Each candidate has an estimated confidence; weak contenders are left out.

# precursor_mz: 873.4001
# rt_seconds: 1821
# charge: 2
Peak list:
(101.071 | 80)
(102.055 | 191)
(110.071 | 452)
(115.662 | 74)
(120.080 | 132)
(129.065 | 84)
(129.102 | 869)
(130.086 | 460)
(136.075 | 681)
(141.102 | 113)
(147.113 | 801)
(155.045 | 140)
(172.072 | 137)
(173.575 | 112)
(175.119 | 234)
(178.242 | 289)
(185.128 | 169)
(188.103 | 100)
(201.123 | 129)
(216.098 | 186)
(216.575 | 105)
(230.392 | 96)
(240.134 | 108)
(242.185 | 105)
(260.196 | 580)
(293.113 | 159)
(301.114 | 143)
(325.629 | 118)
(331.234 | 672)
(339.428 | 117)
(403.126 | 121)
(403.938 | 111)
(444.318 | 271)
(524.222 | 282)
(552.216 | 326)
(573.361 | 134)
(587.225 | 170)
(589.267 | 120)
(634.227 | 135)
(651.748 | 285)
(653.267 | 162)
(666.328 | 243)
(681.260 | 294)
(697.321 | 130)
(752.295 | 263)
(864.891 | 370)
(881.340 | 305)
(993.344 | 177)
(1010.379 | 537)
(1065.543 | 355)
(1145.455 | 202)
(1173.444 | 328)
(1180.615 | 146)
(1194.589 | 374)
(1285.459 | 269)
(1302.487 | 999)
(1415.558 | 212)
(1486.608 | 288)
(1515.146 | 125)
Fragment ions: {"147.113": "y1 +K", "260.196": "y2 +L", "331.234": "y3 +A", "444.318": "y4 +I", "573.361": "y5 +E", "1065.543": "y9", "1194.589": "y10 +E", "666.328": "y11++ +H", "172.072": "b2 +GN", "301.114": "b3 +E", "552.216": "b5 +NH", "681.260": "b6 +E", "752.295": "b7 +A", "881.340": "b8 +E", "1010.379": "b9 +E", "1173.444": "b10 +Y", "587.225": "b10++", "1302.487": "b11 +E", "651.748": "b11++", "1415.558": "b12 +I", "1486.608": "b13 +A", "129.102": "y1-H2O", "130.086": "y1-NH3", "242.185": "y2-H2O", "155.045": "b2-NH3", "1285.459": "b11-NH3", "524.222": "a5", "653.267": "a6", "1145.455": "a10", "864.891": "prec-NH3++", "185.128": "int IA", "293.113": "int EY", "102.055": "imm(E)", "110.071": "imm(H)", "136.075": "imm(Y)"}
Interpretation: GNENHEAEEYEIALK
Certainty: confident
Modifications: none | Elemental formula: C74H112N20O29 | Calculated monoisotopic mass: 1744.7904 Da | Precursor mass error: -2.7 ppm | Cleavages seen: 13 of 14 | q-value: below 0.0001 | Precursor neutral mass: 1744.786 Da | Order not fixed by the main ion series: G1-N2

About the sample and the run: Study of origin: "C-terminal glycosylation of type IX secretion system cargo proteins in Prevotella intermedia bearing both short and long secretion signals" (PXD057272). In terms of species, the sample is from Prevotella intermedia ATCC 25611 = DSM 20706. Enzyme used for proteolysis: trypsin. Recorded on Orbitrap Fusion Lumos.